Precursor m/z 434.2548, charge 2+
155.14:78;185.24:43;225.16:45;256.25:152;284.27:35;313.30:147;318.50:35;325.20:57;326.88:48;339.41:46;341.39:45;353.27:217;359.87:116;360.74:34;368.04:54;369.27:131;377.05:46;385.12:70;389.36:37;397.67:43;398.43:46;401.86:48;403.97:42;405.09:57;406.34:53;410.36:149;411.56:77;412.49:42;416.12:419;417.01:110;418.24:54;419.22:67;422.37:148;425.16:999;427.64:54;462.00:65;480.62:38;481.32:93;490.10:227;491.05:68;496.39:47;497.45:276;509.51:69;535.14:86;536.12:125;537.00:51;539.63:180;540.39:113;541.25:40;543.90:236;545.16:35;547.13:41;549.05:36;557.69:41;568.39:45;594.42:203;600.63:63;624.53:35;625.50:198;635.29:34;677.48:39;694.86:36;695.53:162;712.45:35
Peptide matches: {"ELGAQLTK(+8)": "99%"}
Error: -0.3 ppm
Explained intensity: 42%
Backbone bonds with an ion: 6 of 7
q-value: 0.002
Protein: Hypoxanthine-guanine phosphoribosyltransferase (hpt, P65827)
Location: 21-28
Taxon: Staphylococcus aureus
Observed mass: 866.495 Da
Matched peaks:
mz,ion
155.14,y1
225.16,b2-H2O
256.25,y2
313.30,y6²⁺
353.27,b4-H2O
369.27,y3
425.16,parent-H2O²⁺
481.32,b5-H2O
497.45,y4
568.39,y5
594.42,b6-H2O
625.50,y6
695.53,b7-H2O

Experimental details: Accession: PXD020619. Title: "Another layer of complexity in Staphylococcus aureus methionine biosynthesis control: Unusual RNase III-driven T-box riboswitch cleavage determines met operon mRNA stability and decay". The sample material stems from Staphylococcus aureus subsp. aureus str. Newman. The peptides result from digestion with trypsin. Peptides were fragmented with CID. The fragment scans are low resolution (about ±0.5 m/z).